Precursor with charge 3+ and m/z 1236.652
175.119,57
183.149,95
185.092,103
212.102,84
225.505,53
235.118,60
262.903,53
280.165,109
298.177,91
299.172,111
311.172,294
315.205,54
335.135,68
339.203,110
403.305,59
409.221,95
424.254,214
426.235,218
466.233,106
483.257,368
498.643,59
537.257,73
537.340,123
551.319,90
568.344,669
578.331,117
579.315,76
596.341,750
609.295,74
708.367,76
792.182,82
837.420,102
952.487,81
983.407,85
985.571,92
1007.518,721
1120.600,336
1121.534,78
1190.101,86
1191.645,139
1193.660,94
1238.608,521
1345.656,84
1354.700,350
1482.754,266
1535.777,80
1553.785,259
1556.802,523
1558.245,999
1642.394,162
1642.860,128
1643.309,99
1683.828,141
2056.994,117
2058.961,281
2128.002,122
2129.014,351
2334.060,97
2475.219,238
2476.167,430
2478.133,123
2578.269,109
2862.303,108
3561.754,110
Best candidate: SPLQGIPNVILTPHIAGSTEEAQYAIGLEVAESFR (99%)
Modifications: none
Monoisotopic mass: 3706.9206 Da
Intensity explained: 59%
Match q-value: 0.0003
Organism: Bdellovibrio bacteriovorus
Residues the ladder does not order: S1-P2, P7-T12, P13-I15, G17-E21, G27-L28, A31-E32, S33-F34
Labelled peaks: 596.341 b6; 1007.518 y9; 568.344 a6; 1556.802 y29²⁺; 483.257 b5; 1354.700 y12; 1120.600 y10; 311.172 int. PNV; 1482.754 y13; 1553.785 y14; 2475.219 y23; 426.235 b4; 424.254 int. IPNV; 1191.645 y11; 537.340 int. PNVIL; 2128.002 y20; 578.331 b6-H2O; 2056.994 y19; 299.172 int. LQG; 339.203 int. PLQ; 280.165 b3-H2O; 466.233 b5-NH3; 185.092 b2; 837.420 y7; 409.221 y3; 298.177 b3; 212.102 int. PN; 1535.777 y14-H2O; 708.367 y6; 579.315 b6-NH3; 609.295 y5; 235.118 int. PH; 175.119 y1

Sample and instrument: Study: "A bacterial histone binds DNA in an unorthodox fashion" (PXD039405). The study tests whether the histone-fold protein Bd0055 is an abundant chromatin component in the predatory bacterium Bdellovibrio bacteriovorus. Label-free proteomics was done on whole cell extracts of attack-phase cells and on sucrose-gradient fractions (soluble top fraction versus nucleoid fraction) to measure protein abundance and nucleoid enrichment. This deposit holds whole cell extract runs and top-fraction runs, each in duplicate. The sample: organism: Bdellovibrio bacteriovorus; material: cells; extract: whole cell extract; method: Q Exactive, HCD, 120 min gradient. Cleaved with trypsin. Fragmented by HCD.